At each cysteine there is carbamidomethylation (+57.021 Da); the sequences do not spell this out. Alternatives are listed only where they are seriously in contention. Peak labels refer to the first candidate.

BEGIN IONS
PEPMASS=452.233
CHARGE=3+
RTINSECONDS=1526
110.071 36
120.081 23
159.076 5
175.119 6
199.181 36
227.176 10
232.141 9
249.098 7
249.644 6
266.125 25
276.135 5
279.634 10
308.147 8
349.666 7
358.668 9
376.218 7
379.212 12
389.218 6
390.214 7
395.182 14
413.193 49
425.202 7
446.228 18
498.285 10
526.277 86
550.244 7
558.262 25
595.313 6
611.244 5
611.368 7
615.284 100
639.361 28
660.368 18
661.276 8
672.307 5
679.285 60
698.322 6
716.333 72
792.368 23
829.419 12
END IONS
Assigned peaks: y1 175.12, y4 526.28, y5 639.36, b5 716.33, b5(2+) 358.67, b6 829.42, b5-H2O 698.32, b5-H2O(2+) 349.67, precursor-H2O(3+) 446.23, internal-QHL 379.21, immonium H 110.07
Leading candidate: YMRQHLDHVR, probability 90%
Modified residues: none
Monoisotopic mass: 1353.6724 Da
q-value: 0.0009
Species: Homo sapiens
Order taken from the database: Y1-H5, D7-V9

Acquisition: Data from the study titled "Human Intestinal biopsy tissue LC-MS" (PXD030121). The sample was taken from Homo sapiens. Conditions of this sample: material: colon biopsy tissue; clinical group: severe ulcerative colitis; treatment: none (no infliximab history). Proteolysis was carried out with trypsin. Mass spectrometer Orbitrap Exploris 480, fragmentation HCD.